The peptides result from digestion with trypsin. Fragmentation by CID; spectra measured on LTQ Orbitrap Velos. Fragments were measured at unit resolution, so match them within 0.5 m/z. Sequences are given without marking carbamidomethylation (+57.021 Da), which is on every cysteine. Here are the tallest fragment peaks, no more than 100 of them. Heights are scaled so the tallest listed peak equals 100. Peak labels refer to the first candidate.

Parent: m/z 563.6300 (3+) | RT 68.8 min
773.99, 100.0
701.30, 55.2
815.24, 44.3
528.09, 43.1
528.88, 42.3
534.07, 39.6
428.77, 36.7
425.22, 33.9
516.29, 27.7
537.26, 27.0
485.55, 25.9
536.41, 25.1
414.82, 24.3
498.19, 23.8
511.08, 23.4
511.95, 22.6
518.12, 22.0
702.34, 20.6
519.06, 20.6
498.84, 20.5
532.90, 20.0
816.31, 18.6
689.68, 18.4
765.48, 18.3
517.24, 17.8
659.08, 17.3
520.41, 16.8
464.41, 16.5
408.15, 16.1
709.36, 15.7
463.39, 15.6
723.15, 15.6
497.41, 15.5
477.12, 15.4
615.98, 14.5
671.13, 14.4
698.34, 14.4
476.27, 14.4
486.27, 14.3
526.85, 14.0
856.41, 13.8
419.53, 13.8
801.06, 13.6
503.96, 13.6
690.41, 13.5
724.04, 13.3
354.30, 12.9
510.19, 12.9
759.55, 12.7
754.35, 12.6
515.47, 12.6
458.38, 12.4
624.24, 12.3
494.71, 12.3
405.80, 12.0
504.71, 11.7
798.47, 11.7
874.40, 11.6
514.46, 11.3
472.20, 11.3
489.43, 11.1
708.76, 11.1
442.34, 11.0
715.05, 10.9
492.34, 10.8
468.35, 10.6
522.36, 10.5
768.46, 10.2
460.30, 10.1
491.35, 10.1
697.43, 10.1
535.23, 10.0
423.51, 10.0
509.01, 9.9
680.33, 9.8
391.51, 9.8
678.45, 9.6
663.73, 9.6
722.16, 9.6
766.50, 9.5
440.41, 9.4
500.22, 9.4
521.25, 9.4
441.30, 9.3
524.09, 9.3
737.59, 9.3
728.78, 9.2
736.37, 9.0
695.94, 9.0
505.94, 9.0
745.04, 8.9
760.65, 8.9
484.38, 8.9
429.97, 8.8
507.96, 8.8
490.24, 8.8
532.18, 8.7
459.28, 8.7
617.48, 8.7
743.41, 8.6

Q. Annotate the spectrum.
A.
354.30,y3
425.22,y4
701.30,y6
815.24,y7
773.99,y13++
874.40,b8
428.77,b8-H2O++
702.34,y6 13C
816.31,y7 13C

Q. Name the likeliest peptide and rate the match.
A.
* AATSR(+10)YTLNFEAAQK(+8) (very strong)

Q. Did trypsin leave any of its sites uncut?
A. Zero missed sites.

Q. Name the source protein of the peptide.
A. Versican core protein (VCAN, P13611), residues 156 to 170.

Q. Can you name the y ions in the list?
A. y3, y4, y6, y7 and y13.